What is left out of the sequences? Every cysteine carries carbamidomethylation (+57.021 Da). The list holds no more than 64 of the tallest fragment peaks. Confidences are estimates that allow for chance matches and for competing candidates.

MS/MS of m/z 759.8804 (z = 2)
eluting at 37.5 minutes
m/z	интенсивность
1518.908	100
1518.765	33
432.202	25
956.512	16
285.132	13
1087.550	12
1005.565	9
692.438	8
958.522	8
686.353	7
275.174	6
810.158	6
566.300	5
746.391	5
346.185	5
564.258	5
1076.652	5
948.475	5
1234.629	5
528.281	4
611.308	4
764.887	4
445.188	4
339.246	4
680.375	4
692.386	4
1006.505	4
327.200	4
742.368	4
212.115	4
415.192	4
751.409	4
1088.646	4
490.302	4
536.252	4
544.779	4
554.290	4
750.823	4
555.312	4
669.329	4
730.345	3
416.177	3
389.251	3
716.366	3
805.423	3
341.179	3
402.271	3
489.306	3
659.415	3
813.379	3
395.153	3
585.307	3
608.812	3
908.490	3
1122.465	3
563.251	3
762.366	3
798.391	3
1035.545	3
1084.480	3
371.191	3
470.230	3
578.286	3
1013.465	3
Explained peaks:
m/z 746.391: y8
m/z 956.512: y10
m/z 1087.550: y11
m/z 1234.629: y12
m/z 686.353: y13 2+
m/z 285.132: b2
m/z 432.202: b3
m/z 563.251: b4
m/z 585.307: y6-NH3
m/z 608.812: y12-H2O 2+
m/z 416.177: int HFM
Interpretation: FHFMPLSGAGEGLR (fairly confident)
Chemical formula: C69H103N19O18S
Intensity explained: 22%
Cleavages seen: 5 of 13
Protein: NADH-ubiquinone oxidoreductase (CCNA_03538, A0A0H3CF78)
Precursor neutral mass: 1517.746 Da

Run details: The sample was prepared from Caulobacter vibrioides NA1000. Protein digestion was performed with trypsin. Acquisition instrument: timsTOF Pro.